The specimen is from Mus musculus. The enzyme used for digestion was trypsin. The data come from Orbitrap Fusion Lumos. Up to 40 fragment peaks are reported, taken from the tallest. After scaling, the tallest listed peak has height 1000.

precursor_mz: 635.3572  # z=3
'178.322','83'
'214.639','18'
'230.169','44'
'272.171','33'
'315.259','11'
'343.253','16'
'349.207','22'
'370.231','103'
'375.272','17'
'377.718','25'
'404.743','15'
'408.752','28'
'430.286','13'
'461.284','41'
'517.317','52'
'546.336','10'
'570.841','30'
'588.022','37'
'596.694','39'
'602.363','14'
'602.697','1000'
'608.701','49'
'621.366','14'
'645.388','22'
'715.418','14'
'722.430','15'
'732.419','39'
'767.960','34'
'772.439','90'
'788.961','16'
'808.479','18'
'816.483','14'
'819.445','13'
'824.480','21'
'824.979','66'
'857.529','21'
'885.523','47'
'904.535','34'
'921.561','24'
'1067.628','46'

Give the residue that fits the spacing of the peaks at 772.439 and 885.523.
Gap: 113.084 | Match: leucine or isoleucine (L/I) | Residue mass: 113.084

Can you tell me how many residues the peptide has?
Peptide length = 15 residues.

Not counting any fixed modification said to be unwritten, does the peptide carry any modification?
Yes, modified as follows: a TMT 6/10/11-plex tag on the N-terminus and phosphorylation on S9.

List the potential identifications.
(tmt)-LSSPTGLLS(ph)PTLRPR (99%)

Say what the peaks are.
- y3^2, 214.639
- whole tag, 230.169
- y2, 272.171
- a1, 315.259
- b1, 343.253
- y6^2, 370.231
- y7-H3PO4^2, 404.743
- b2, 430.286
- y8-H3PO4^2, 461.284
- b3, 517.317
- y10-H3PO4^2, 546.336
- prec-H3PO4^3, 602.697
- y12-H3PO4^2, 645.388
- b5, 715.418
- y6-NH3, 722.430
- y14-H3PO4^2, 732.419
- b13-H3PO4^2, 767.960
- b6, 772.439
- y7-H3PO4, 808.479
- b14-H3PO4^2, 816.483
- a7, 857.529
- b7, 885.523
- y8-H3PO4, 921.561
- b9-H3PO4, 1067.628

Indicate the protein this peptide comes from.
Myosin XVIIIb (Myo18b, E9PV66), residues 2408 to 2422.